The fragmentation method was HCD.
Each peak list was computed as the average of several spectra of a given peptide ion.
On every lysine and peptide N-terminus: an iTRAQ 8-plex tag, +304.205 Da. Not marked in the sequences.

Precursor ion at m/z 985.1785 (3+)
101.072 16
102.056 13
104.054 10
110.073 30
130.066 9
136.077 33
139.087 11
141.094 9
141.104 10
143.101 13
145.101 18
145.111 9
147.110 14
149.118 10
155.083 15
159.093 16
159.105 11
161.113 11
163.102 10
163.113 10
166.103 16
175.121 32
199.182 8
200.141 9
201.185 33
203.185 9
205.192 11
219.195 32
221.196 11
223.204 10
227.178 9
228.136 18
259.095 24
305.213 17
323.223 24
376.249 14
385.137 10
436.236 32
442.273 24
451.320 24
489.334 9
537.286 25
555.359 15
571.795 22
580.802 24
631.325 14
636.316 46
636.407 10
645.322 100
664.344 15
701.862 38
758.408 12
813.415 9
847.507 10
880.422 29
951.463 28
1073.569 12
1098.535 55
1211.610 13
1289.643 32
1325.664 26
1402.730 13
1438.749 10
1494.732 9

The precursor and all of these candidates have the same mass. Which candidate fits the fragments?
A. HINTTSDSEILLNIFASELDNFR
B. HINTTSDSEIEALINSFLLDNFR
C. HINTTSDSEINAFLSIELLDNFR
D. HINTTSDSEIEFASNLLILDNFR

The answer is A, HINTTSDSEILLNIFASELDNFR. Matches (b and y ions) = 19 for A, 12 for B, 12 for C and 12 for D.

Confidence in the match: 99%
Explained peaks:
imm. E 102.056
imm. H 110.073
y1 175.121
int IL-CO 199.182
int IN-CO 200.141
int IL 227.178
int IN 228.136
cleaved tag 305.213
y3 436.236
b1 442.273
b7++ 537.286
b2 555.359
b8-H2O++ 571.795
b8++ 580.802
b9-H2O++ 636.316
b9++ 645.322
y5 664.344
b10++ 701.862
b11++ 758.408
y7 880.422
y8 951.463
b7 1073.569
y9 1098.535
y10 1211.610
b9 1289.643
y11 1325.664
b10 1402.730
y12 1438.749